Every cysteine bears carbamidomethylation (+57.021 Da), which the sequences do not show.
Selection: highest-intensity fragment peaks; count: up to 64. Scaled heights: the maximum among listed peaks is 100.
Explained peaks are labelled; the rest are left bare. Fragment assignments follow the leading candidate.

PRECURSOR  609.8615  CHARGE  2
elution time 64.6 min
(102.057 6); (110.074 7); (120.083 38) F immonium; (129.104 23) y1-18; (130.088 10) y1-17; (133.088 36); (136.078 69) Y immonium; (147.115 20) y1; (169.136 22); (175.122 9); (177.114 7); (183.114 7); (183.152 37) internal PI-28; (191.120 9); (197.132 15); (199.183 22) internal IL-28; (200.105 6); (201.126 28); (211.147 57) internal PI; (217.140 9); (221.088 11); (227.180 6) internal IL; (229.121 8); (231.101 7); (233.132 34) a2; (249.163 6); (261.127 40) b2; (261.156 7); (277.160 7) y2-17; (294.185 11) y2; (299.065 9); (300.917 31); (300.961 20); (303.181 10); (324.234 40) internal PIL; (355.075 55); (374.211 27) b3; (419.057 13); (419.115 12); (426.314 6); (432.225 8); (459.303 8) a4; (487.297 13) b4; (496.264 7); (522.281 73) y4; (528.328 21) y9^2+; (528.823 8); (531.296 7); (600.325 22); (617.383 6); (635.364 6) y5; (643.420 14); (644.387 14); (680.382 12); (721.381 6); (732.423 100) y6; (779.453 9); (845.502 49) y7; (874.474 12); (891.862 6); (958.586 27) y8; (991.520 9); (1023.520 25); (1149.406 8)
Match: YPILPLPMFK (confidence 0.99)
Chemical formula: C62H95N11O12S | Precursor mass error: +16.6 ppm | Explained intensity: 58% | Bonds covered: 8 of 9 | Order not fixed by the main ion series: P7-M8

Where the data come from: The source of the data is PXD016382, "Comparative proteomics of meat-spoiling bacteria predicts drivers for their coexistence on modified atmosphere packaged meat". Recorded for this sample: material: bacterial cells; medium: meat simulation medium; time: exponential growth phase. Protease: trypsin. Recorded with HCD fragmentation (instrument: Q Exactive HF-X).